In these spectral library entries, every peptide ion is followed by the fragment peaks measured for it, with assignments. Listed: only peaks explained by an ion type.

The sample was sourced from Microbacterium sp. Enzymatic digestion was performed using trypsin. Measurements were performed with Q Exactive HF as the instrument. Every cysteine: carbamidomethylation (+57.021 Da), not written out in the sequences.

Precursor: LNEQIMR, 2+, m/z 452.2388
    86.0969: 100.0 immonium L/I
    102.0550: 1.8 immonium E
    158.0909: 2.8 y1-NH3+
    175.1185: 28.4 y1+
    200.1392: 2.0 a2+
    211.1071: 12.6 b2-NH3+
    228.1345: 12.1 b2+
    289.1325: 5.2 y2-NH3+
    306.1580: 13.2 y2+
    357.1760: 2.7 b3+
    419.2437: 14.0 y3+
    485.2312: 1.9 b4+
    547.3021: 15.6 y4+
    658.3375: 2.0 y5-H2O+
    676.3460: 29.1 y5+
    773.3607: 3.1 y6-NH3+
    790.3936: 14.6 y6+
Confidence: almost certain, 99%

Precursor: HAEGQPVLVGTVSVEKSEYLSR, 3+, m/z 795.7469
    181.1081: 20.6 a2+
    209.1035: 100.0 b2+
    320.1339: 19.9 b3-H2O+
    523.2238: 83.9 b5+
    667.3502: 14.6 y5+
    719.3399: 43.3 b7+
    754.3692: 58.0 y6+
    832.4330: 39.0 b8+
    882.4625: 39.9 y7+
    931.5063: 16.2 b9+
    932.5096: 17.1 b9+ M+1
    1011.5094: 51.2 y8+
    1110.5858: 18.4 y9+
    1197.6108: 60.3 y10+
    1454.7439: 63.5 y13+
    1553.8085: 17.1 y14+
Confidence: highly likely, 90%

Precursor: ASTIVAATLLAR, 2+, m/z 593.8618
    86.0968: 27.1 immonium L/I
    175.1185: 9.4 y1+
    242.1139: 49.6 b3-H2O+
    260.1241: 16.1 b3+
    345.2125: 7.1 a4+
    355.1973: 16.9 b4-H2O+
    359.2364: 5.2 y3+
    373.2012: 6.2 b4+
    573.3677: 8.9 y5+
    644.4095: 29.6 y6+
    715.4481: 90.9 y7+
    814.5113: 100.0 y8+
    927.5998: 6.8 y9+
Confidence: almost certain, 99%